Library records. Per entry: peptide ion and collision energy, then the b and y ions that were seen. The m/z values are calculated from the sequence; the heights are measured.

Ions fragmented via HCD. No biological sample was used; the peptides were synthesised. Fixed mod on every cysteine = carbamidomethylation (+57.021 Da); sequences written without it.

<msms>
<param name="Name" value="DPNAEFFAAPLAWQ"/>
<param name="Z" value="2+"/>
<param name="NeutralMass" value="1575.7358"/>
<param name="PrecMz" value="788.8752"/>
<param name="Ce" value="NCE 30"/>
<mz>147.076 327.130 333.156 398.167 404.193 527.210 614.330 674.278 685.367 821.346 892.384 963.421 1244.595</mz>
<rel>999 50 699 130 90 180 440 170 80 160 330 869 70</rel>
<ann>"y1" "b3" "y2" "b4" "y3" "b5" "y5" "b6" "y6" "b7" "b8" "b9" "b12"</ann>
</msms>

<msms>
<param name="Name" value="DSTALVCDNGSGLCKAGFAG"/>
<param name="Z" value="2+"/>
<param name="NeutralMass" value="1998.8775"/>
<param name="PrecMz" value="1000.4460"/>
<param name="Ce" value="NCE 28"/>
<mz>147.076 203.066 294.145 304.114 351.166 375.151 422.203 488.235 550.298 587.304 707.298 710.329 747.334 813.374 823.413 848.893 853.877 862.361 880.435 927.411 967.467 976.404 1024.488 1120.458 1138.531 1253.558 1290.563 1413.589 1512.657</mz>
<rel>90 30 70 100 40 739 50 999 270 440 50 360 60 40 70 40 60 50 230 40 140 40 280 80 240 200 40 559 170</rel>
<ann>"y2" "b2" "y3" "b3" "y4" "b4" "y5" "b5" "y6" "b6" "y14++" "y7" "b7" "y16++" "y8" "y17++" "b17++" "b8" "y9" "b18++" "y10" "b9" "y11" "b11" "y12" "y13" "b13" "y14" "y15"</ann>
</msms>

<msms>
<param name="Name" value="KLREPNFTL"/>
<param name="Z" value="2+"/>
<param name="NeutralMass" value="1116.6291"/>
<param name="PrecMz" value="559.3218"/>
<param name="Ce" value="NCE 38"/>
<mz>132.102 233.150 242.186 369.716 398.287 443.251 493.775 527.330 624.383 738.426 876.457 885.494 989.541</mz>
<rel>261 608 109 304 130 282 152 261 65 999 217 348 174</rel>
<ann>"y1" "y2" "b2" "b6++" "b3" "b7++" "b8++" "b4" "b5" "b6" "y7" "b7" "y8"</ann>
</msms>

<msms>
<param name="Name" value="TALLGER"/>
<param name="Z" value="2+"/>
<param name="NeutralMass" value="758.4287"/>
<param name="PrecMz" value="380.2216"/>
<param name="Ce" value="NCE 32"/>
<mz>173.092 175.119 286.176 304.162 361.183 474.267 587.351 658.388</mz>
<rel>559 290 90 30 599 859 999 200</rel>
<ann>"b2" "y1" "b3" "y2" "y3" "y4" "y5" "y6"</ann>
</msms>

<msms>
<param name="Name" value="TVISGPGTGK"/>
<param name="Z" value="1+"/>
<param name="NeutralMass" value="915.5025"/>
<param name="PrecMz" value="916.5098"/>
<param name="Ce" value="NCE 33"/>
<mz>147.113 201.123 204.134 305.182 314.207 362.203 401.239 458.261 459.256 516.278 603.310 612.335 713.383 716.394 815.462</mz>
<rel>20 200 90 140 50 30 20 20 999 859 829 20 50 400 40</rel>
<ann>"y1" "b2" "y2" "y3" "b3" "y4" "b4" "b5" "y5" "y6" "y7" "b7" "b8" "y8" "y9"</ann>
</msms>

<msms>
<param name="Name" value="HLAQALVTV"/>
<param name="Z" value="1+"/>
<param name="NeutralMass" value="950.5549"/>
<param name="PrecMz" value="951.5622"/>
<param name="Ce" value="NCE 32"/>
<mz>219.134 251.150 322.187 450.246 521.283 630.382 634.367 701.419 733.436 834.483</mz>
<rel>30 719 320 450 849 10 999 10 709 150</rel>
<ann>"y2" "b2" "b3" "b4" "b5" "y6" "b6" "y7" "b7" "b8"</ann>
</msms>

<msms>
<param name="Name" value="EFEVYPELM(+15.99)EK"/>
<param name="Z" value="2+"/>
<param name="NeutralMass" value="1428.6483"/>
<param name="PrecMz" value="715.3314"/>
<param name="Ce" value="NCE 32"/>
<mz>147.113 276.155 277.118 381.689 406.161 423.191 463.220 505.229 536.275 665.317 762.370 925.434 1024.502 1153.545</mz>
<rel>30 30 290 130 360 130 40 50 170 60 999 500 120 80</rel>
<ann>"y1" "y2" "b2" "y6++" "b3" "y3" "y7++" "b4" "y4" "y5" "y6" "y7" "y8" "y9"</ann>
</msms>

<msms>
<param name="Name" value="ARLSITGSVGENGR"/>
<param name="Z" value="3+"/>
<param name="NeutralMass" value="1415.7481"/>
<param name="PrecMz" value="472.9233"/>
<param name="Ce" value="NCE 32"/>
<mz>175.119 232.140 316.162 321.700 346.183 428.262 475.226 532.247 541.346 631.316 642.393 673.363 699.415 718.348 775.369 786.447</mz>
<rel>60 20 30 30 130 90 100 999 180 110 80 20 120 50 90 240</rel>
<ann>"y1" "y2" "y6++" "b6++" "y3" "b4" "y4" "y5" "b5" "y6" "b6" "y13++" "b7" "y7" "y8" "b8"</ann>
</msms>

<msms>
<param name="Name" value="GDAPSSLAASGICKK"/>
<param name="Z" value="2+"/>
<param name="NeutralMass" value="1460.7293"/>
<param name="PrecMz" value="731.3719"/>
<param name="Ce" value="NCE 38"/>
<mz>147.113 173.056 244.093 275.208 341.146 417.729 435.238 548.323 561.303 605.344 609.829 628.294 645.348 692.376 763.413 834.450 947.534 1034.566 1121.598 1218.651 1289.688</mz>
<rel>170 220 120 180 40 40 699 90 30 340 240 60 70 589 709 999 310 420 490 270 30</rel>
<ann>"y1" "b2" "b3" "y2" "b4" "y8++" "y3" "y4" "y11++" "y5" "y12++" "b7" "y13++" "y6" "y7" "y8" "y9" "y10" "y11" "y12" "y13"</ann>
</msms>

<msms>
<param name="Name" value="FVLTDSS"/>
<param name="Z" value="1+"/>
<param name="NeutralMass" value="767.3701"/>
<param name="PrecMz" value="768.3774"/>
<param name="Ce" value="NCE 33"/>
<mz>193.082 247.144 308.109 360.228 409.157 461.276 522.241</mz>
<rel>180 999 60 190 90 70 80</rel>
<ann>"y2" "b2" "y3" "b3" "y4" "b4" "y5"</ann>
</msms>

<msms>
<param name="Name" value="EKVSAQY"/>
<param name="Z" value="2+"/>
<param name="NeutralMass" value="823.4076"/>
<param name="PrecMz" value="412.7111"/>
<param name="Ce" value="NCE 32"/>
<mz>182.081 258.145 310.140 357.213 381.177 444.245 515.282 643.341 695.372</mz>
<rel>999 130 30 120 30 40 100 50 10</rel>
<ann>"y1" "b2" "y2" "b3" "y3" "b4" "b5" "b6" "y6"</ann>
</msms>

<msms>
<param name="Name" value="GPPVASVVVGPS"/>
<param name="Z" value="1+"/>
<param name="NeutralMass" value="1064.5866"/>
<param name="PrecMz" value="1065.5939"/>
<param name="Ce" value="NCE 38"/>
<mz>155.081 203.103 252.134 260.124 351.203 359.193 422.240 458.261 509.272 608.340 707.409 806.477</mz>
<rel>899 300 999 220 719 50 789 10 270 260 100 10</rel>
<ann>"b2" "y2" "b3" "y3" "b4" "y4" "b5" "y5" "b6" "b7" "b8" "b9"</ann>
</msms>

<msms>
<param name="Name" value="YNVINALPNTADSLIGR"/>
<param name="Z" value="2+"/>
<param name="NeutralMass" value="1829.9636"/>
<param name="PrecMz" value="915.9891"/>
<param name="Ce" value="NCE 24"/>
<mz>232.140 278.114 345.224 377.182 490.266 545.341 604.309 660.367 675.346 727.902 731.405 788.430 832.452 946.495 1043.548 1156.632 1227.669 1341.712 1454.796</mz>
<rel>60 160 20 240 70 30 30 20 160 20 20 170 10 20 999 190 100 200 60</rel>
<ann>"y2" "b2" "y3" "b3" "b4" "y5" "b5" "y6" "b6" "y14++" "y7" "b7" "y8" "y9" "y10" "y11" "y12" "y13" "y14"</ann>
</msms>

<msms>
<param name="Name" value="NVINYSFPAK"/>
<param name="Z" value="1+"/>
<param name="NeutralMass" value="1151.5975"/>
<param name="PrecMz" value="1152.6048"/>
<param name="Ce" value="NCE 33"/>
<mz>147.113 214.119 218.150 315.203 327.203 441.246 462.271 549.303 604.309 691.341 712.366 826.409 838.409 939.493</mz>
<rel>110 559 90 999 380 300 500 370 280 100 230 270 60 170</rel>
<ann>"y1" "b2" "y2" "y3" "b3" "b4" "y4" "y5" "b5" "b6" "y6" "y7" "b7" "y8"</ann>
</msms>